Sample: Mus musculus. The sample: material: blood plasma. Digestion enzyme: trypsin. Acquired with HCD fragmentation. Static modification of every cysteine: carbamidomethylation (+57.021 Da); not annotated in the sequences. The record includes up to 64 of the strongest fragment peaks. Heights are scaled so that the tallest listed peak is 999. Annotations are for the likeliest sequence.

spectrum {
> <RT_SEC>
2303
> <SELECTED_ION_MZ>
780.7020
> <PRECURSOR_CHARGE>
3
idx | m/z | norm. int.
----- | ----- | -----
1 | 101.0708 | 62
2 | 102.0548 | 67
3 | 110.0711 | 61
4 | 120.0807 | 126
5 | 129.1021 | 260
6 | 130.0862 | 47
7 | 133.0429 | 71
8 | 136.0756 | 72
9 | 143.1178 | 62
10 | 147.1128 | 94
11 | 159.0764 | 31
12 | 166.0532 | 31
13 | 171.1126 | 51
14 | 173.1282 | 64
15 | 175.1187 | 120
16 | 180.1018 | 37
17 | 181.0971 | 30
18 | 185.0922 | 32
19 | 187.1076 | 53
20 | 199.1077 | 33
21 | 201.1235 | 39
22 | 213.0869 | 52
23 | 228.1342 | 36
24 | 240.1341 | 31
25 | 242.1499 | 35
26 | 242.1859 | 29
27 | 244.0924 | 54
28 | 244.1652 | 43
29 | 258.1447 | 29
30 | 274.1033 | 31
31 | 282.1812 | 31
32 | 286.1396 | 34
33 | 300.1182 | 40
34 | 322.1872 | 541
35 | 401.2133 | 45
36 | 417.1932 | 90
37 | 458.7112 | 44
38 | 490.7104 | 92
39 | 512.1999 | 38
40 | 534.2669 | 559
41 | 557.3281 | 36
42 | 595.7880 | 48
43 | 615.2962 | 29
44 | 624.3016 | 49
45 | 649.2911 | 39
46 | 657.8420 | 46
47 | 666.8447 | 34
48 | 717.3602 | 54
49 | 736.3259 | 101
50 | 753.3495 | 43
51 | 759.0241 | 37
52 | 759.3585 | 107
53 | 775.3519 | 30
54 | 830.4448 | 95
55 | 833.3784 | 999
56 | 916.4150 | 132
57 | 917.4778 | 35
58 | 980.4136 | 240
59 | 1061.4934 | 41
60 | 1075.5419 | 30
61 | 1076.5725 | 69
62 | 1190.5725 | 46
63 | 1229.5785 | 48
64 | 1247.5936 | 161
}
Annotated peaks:
y1 +R 175.1187
y2 +F 322.1872
y4 +PD 534.2669
y5 +D 649.2911
y6 +S 736.3259
y7 +P 833.3784
y7(2+) 417.1932
y8 +M[+15.9949] 980.4136
y8(2+) 490.7104
b2 +VS 187.1076
b5 +LKE 557.3281
b6 +C 717.3602
b7 +L 830.4448
b8 +S 917.4778
b10 +SA 1075.5419
b11 +D 1190.5725
b11(2+) 595.7880
b12 +G 1247.5936
b12(2+) 624.3016
y8-64 916.4150
y8-64(2+) 458.7112
b3-18 282.1812
b12-18 1229.5785
b12-18(2+) 615.2962
int GI-28 143.1178
int SA 159.0764
int GI 171.1126
int SL-28 173.1282
int PS 185.0922
int SL 201.1235
int DP 213.0869
int KE-18 240.1341
int LK 242.1859
int ADG 244.0924
int KE 258.1447
int SAD 274.1033
int DGI 286.1396
int PSD 300.1182
int PSDPD 512.1999
immonium E 102.0548
immonium F 120.0807
immonium C(cam) 133.0429
Rank 1: VSLKECLSSADGIM[+15.9949]PSDPDFR, 0.99
Mods: oxidation on M14
Elemental formula: C98H158N26O36S2
Monoisotopic mass: 2339.0773 Da
Matched intensity: 78%
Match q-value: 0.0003
Protein: Desmocollin-3 (Dsc3, P55850)
Order not fixed by the main ion series: V1-S2, L3-E5, S9-A10, P18-D19